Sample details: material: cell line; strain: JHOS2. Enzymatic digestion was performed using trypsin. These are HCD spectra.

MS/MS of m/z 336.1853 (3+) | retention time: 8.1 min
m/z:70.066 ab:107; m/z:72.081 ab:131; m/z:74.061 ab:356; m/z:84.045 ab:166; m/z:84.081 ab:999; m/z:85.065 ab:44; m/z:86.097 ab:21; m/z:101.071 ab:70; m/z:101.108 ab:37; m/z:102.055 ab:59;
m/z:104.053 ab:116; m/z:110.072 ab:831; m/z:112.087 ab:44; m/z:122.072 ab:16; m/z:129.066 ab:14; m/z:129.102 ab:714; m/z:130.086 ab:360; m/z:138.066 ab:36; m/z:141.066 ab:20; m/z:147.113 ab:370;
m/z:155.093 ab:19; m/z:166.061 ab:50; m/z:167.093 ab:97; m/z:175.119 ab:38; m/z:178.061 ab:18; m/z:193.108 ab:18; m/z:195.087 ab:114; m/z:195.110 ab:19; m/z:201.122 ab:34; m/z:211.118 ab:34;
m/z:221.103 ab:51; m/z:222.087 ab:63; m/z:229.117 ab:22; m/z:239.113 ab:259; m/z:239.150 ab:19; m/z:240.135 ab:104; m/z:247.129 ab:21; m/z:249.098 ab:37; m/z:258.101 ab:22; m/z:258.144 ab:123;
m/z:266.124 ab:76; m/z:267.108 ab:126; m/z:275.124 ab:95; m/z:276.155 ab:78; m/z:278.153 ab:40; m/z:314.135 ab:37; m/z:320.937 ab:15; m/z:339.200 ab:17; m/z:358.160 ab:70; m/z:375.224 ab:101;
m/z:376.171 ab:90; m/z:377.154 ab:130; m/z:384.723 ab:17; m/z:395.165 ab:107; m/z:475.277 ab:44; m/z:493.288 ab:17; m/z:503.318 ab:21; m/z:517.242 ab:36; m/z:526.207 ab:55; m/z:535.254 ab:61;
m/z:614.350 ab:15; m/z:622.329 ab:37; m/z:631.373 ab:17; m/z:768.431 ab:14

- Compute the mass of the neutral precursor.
  The expression (m/z − 1.00728) × 3 evaluates to 1005.534 Da.

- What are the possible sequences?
  THHQKVEK
P(correct): 0.99
Alternative assignments: n/a

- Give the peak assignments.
  147.113	y1
74.061	y1²⁺
276.155	y2
375.224	y3
503.318	y4
631.373	y5
768.431	y6
384.723	y6²⁺
239.113	b2
376.171	b3
129.102	y1-H2O
130.086	y1-NH3
258.144	y2-H2O
614.350	y5-NH3
221.103	b2-H2O
358.160	b3-H2O
211.118	a2
201.122	int(VE-CO)
229.117	int(VE)
247.129	int(HH-CO)
266.124	int(HQ)
275.124	int(HH)
493.288	int(HQKV)
72.081	imm. V
84.045	imm. E-H2O
84.081	imm. K-NH3
101.071	imm. Q
101.108	imm. K
102.055	imm. E
110.072	imm. H

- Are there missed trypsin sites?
  The count is 1, after K5.

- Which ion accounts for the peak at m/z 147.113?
  The identity of the m/z 147.113 peak is y1: the last residue (K), charge 1+.

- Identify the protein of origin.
  Ribosome-binding protein 1 (RRBP1, Q9P2E9), residues 52 to 59.

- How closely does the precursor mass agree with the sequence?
  Calculated m/z: 336.1858; error: -1.5 ppm.